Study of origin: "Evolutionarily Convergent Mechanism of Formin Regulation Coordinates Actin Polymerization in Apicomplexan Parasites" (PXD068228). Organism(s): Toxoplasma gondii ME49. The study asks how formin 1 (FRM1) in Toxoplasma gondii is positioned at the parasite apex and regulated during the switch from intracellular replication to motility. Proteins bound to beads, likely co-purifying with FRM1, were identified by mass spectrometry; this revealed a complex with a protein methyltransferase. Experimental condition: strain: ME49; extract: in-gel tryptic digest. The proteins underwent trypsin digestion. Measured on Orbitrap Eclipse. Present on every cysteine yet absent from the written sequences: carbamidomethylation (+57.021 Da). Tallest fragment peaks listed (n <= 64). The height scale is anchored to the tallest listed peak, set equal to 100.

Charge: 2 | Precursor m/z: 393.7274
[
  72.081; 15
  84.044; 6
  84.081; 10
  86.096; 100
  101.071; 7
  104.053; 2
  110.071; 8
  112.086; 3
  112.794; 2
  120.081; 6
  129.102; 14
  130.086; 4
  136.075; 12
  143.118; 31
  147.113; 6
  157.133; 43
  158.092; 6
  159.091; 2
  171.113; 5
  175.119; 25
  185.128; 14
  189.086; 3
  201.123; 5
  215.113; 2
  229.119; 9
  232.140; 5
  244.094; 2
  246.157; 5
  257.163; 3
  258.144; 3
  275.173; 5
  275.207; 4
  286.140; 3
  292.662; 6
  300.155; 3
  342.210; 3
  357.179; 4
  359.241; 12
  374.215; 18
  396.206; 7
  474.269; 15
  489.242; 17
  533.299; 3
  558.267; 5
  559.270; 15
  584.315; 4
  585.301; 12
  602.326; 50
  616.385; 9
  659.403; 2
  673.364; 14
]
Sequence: LALDAAGR (prob. 0.99)
Formula: C33H59N11O11 | Monoisotopic mass: 785.4396 Da | Explained intensity: 59% | Cleavages seen: 6 of 7 | Precursor neutral mass: 785.440 Da | Order not fixed by the main ion series: none
Matched peaks:
175.119: y1+
232.140: y2+
374.215: y4+
489.242: y5+
602.326: y6+
673.364: y7+
185.128: b2+
158.092: y1-NH3+
215.113: y2-NH3+
584.315: y6-H2O+
585.301: y6-NH3+
292.662: y6-H2O++
157.133: a2+
201.123: internal LD-CO
229.119: internal LD
300.155: internal ALD
86.096: imm(L/I)
112.086: imm(R-NH3)